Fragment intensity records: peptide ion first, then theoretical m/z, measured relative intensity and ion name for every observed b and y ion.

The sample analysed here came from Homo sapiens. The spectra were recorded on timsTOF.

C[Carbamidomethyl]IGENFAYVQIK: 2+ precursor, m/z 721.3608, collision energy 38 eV
260.1969 100 y2
274.1220 94 b2
331.1435 35 b3
388.2554 40 y3
460.1860 46 b4
487.3239 59 y4
650.3872 74 y5
721.4243 67 y6
792.3345 42 b7
868.4927 82 y7
955.3978 36 b8
982.5356 40 y8
1111.5782 63 y9
1168.5997 99 y10
1182.5248 64 b10
1281.6837 51 y11

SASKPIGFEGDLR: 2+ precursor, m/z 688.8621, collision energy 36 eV
288.2030 51 y2
374.2034 31 b4
471.2562 51 b5
584.3402 81 b6
793.3839 66 y7
906.4680 43 y8
1003.5208 100 y9
1089.5211 62 b11

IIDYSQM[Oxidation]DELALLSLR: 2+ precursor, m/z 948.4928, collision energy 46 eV
342.2024 79 b3
375.2350 100 y3
488.3191 40 y4
592.2977 61 b5
601.4032 46 y5
672.4403 63 y6
867.3917 52 b7
914.5670 44 y8
1176.6293 55 y10

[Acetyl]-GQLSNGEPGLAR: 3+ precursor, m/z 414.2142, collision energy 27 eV
416.2616 39 y4
513.3143 100 y5
542.2569 19 b5
571.3016 24 y11++
599.2784 34 b6
642.3569 16 y6
728.3210 27 b7

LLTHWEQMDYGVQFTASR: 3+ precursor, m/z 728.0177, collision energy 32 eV
333.1881 27 y3
434.2358 80 y4
454.7349 81 b7++
577.7686 38 b9++
581.3042 69 y5
651.3613 38 b5
659.3002 74 b10++
687.8110 59 b11++
709.3628 81 y6
780.4039 54 b6
808.4312 49 y7
865.4526 43 y8
874.9087 88 b14++
978.4389 94 y16++
1028.5160 34 y9
1039.5029 100 b8
1143.5430 59 y10
1154.5299 28 b9
1274.5834 62 y11
1374.6147 37 b11
1473.6831 37 b12

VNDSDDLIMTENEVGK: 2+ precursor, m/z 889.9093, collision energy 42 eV
204.1343 98 y2
303.2027 38 y3
329.1456 92 b3
416.1776 53 b4
531.2045 49 b5
546.2882 100 y5
675.3308 10 y6
759.3156 81 b7
776.3785 60 y7
872.3996 37 b8
907.4189 30 y8
1003.4401 36 b9
1020.5031 28 y9
1133.5870 61 y10
1233.5304 49 b11
1476.6158 57 b13
1565.7000 11 y14

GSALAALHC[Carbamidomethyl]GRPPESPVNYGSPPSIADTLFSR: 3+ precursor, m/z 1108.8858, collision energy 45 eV
522.3035 38 y4
584.3402 86 b7
602.3220 100 y11++
623.3511 67 y5
721.3992 58 b8
809.4152 61 y7
881.4298 62 b9
1067.5262 27 y20++
1106.5841 31 y10

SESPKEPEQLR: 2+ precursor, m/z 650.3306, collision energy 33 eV
217.0819 7 b2
288.2030 2 y2
304.1139 8 b3
401.1667 3 b4
416.2616 8 y3
529.2617 3 b5
545.3042 4 y4
642.3569 100 y5
658.3043 26 b6
755.3570 2 b7
771.3995 45 y6
884.3996 3 b8
899.4945 20 y7
996.5472 29 y8
1012.4582 4 b9
1083.5793 11 y9
1125.5422 3 b10
1212.6219 2 y10

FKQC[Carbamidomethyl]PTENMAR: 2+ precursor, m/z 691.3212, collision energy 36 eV
276.1707 35 b2
404.2292 65 b3
491.2395 67 y4
620.2820 52 y5
721.3298 54 y6
818.3825 100 y7
978.4131 53 y8
1106.4718 47 y9

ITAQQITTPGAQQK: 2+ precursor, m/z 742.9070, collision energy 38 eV
403.2299 19 y3
414.2347 38 b4
531.2885 36 y5
542.2933 36 b5
628.3413 70 y6
655.3774 76 b6
729.3890 65 y7
830.4366 100 y8
857.4727 20 b8
943.5208 32 y9
1071.5793 49 y10
1199.6379 59 y11

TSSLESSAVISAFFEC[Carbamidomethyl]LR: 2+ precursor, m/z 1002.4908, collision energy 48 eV
389.2031 66 b4
518.2457 48 b5
605.2777 100 b6
724.3447 31 y5
763.3469 38 b8
862.4152 25 b9
871.4131 25 y6
942.4502 71 y7
975.4993 32 b10
1029.4822 78 y8
1142.5663 52 y9
1241.6348 35 y10

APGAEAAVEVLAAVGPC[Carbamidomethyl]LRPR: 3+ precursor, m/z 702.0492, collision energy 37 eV
426.1983 35 b5
513.2873 41 y9++
568.2726 7 b7
605.3479 52 y11++
768.9376 54 y14++
798.4403 53 y6
804.4561 100 y15++
839.9747 27 y16++
904.4960 61 y17++
968.5253 35 y19++
1017.0517 21 y20++
1150.6102 14 b13

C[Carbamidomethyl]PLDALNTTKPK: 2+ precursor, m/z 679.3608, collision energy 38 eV
371.1747 74 b3
486.2017 100 b4
557.2388 41 b5
574.3559 39 y5
688.3988 73 y6
784.3658 65 b7
801.4829 79 y7
872.5200 52 y8
987.5469 35 y9

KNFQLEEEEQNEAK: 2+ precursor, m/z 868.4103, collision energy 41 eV
390.2136 27 b3
589.2940 60 y5
631.3562 64 b5
718.3366 68 y6
847.3792 59 y7
889.4414 100 b7
976.4218 36 y8
1105.4644 89 y9
1147.5266 48 b9
1218.5485 81 y10
1275.5852 69 b10
1389.6281 51 b11
1493.6754 79 y12